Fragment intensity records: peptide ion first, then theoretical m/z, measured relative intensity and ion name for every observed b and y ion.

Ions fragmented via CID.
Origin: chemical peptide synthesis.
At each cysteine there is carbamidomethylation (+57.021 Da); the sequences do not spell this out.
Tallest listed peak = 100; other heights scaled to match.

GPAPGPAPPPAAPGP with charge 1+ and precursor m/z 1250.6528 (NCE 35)
[548.283, 2] (b7)
[606.325, 9] (y7)
[645.336, 2] (b8)
[703.377, 88] (y8)
[742.388, 2] (b9)
[871.467, 3] (y10)
[910.478, 25] (b11)
[928.489, 4] (y11)
[981.515, 100] (b12)
[1025.542, 81] (y12)
[1078.568, 4] (b13)
[1096.579, 13] (y13)
[1135.589, 12] (b14)

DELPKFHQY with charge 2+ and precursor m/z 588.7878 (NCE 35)
[182.081, 2] (y1)
[245.077, 41] (b2)
[292.158, 18] (b5 2+)
[310.140, 9] (y2)
[358.161, 11] (b3)
[361.685, 2] (y5 2+)
[410.211, 24] (y6 2+)
[434.222, 4] (b7 2+)
[447.199, 5] (y3)
[466.753, 51] (y7 2+)
[498.251, 76] (b8 2+)
[531.274, 25] (y8 2+)
[594.267, 2] (y4)
[722.362, 4] (y5)
[730.377, 3] (b6)
[819.415, 100] (y6)
[867.436, 38] (b7)
[932.499, 6] (y7)

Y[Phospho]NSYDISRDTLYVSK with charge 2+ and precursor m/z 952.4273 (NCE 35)
[333.213, 19] (y3)
[358.080, 15] (b2)
[445.112, 6] (b3)
[496.277, 40] (y4)
[534.788, 2] (y9 2+)
[591.330, 14] (y10 2+)
[608.175, 4] (b4)
[609.361, 10] (y5)
[648.251, 11] (b10 2+)
[704.793, 15] (b11 2+)
[710.408, 48] (y6)
[723.202, 10] (b5)
[730.375, 19] (y12 2+)
[773.891, 48] (y13 2+)
[786.324, 12] (b12 2+)
[825.435, 13] (y7)
[830.912, 12] (y14 2+)
[835.859, 13] (b13 2+)
[836.286, 24] (b6)
[879.375, 16] (b14 2+)
[923.318, 5] (b7)
[981.536, 7] (y8)
[1068.568, 45] (y9)
[1079.419, 13] (b8)
[1181.652, 80] (y10)
[1194.446, 71] (b9)
[1295.494, 13] (b10)
[1296.679, 24] (y11)
[1408.578, 22] (b11)
[1459.743, 3] (y12)
[1546.775, 3] (y13)
[1571.641, 72] (b12)
[1670.710, 100] (b13)
[1757.742, 3] (b14)

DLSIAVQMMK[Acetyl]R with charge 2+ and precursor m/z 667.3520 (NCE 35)
[229.118, 5] (b2)
[316.150, 8] (b3)
[345.224, 54] (y2)
[417.720, 2] (y6 2+)
[429.234, 8] (b4)
[453.238, 4] (y7 2+)
[476.265, 48] (y3)
[500.271, 28] (b5)
[509.780, 11] (y8 2+)
[553.296, 34] (y9 2+)
[580.296, 3] (b10 2+)
[599.340, 44] (b6)
[607.305, 68] (y4)
[609.839, 4] (y10 2+)
[727.398, 22] (b7)
[735.364, 99] (y5)
[834.432, 65] (y6)
[858.439, 35] (b8)
[905.470, 100] (y7)
[989.479, 34] (b9)
[1018.554, 14] (y8)
[1105.586, 8] (y9)
[1159.585, 28] (b10)

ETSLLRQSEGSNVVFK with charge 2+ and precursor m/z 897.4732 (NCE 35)
[294.181, 25] (y2)
[393.250, 18] (y3)
[440.232, 5] (y8 2+)
[492.318, 8] (y4)
[544.298, 2] (b5)
[551.280, 2] (b10 2+)
[606.361, 8] (y5)
[625.828, 5] (y11 2+)
[651.818, 10] (b12 2+)
[682.370, 5] (y12 2+)
[693.393, 10] (y6)
[700.399, 20] (b6)
[701.352, 52] (b13 2+)
[738.912, 10] (y13 2+)
[750.414, 45] (y7)
[782.428, 15] (y14 2+)
[824.420, 10] (b15 2+)
[828.457, 12] (b7)
[832.952, 100] (y15 2+)
[879.457, 90] (y8)
[915.489, 18] (b8)
[966.489, 12] (y9)
[1044.532, 40] (b9)
[1094.548, 5] (y10)
[1101.553, 8] (b10)
[1188.585, 8] (b11)
[1250.649, 8] (y11)
[1302.628, 20] (b12)
[1401.697, 50] (b13)
[1500.765, 75] (b14)
[1647.834, 22] (b15)